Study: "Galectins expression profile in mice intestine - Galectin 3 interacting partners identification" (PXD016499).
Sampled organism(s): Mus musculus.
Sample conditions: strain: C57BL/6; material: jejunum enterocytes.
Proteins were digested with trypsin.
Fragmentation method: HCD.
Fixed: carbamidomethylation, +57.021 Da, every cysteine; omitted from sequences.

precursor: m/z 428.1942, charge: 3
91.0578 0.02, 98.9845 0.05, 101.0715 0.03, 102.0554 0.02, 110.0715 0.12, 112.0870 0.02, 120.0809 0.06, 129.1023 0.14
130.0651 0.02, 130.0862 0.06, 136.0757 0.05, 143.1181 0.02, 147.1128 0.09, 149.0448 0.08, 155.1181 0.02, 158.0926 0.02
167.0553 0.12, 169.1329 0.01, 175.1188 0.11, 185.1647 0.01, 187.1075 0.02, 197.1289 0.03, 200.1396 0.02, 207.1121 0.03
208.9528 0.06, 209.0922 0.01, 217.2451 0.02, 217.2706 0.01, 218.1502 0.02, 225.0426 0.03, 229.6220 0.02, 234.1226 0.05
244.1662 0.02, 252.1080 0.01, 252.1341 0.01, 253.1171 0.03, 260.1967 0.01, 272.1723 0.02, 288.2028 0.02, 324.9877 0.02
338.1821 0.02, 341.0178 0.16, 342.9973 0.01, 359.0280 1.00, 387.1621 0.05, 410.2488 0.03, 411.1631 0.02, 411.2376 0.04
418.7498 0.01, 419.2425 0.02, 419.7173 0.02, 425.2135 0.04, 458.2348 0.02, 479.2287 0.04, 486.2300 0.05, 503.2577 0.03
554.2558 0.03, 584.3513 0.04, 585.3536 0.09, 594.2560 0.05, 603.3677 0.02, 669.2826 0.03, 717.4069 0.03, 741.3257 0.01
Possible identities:
1. DRDVQDESYR, probability 90%
Molecular formula: C51H79N17O22
Calculated mass: 1281.5586 Da
Bond coverage: 7 of 9
Protein: Pseudouridylate synthase 1 homolog (Pus1, Q9WU56)
Neutral mass: 1281.561 Da
Order not shown by the fragments: D1-D3
Fragment ions: 101.0715 -> immonium Q, 102.0554 -> immonium E, 112.0870 -> immonium R-NH3, 136.0757 -> immonium Y, 158.0926 -> y1-NH3+, 175.1188 -> y1+, 338.1821 -> y2+, 387.1621 -> b3+, 425.2135 -> y3+, 458.2348 -> a4+, 486.2300 -> b4+, 554.2558 -> y4+, 669.2826 -> y5+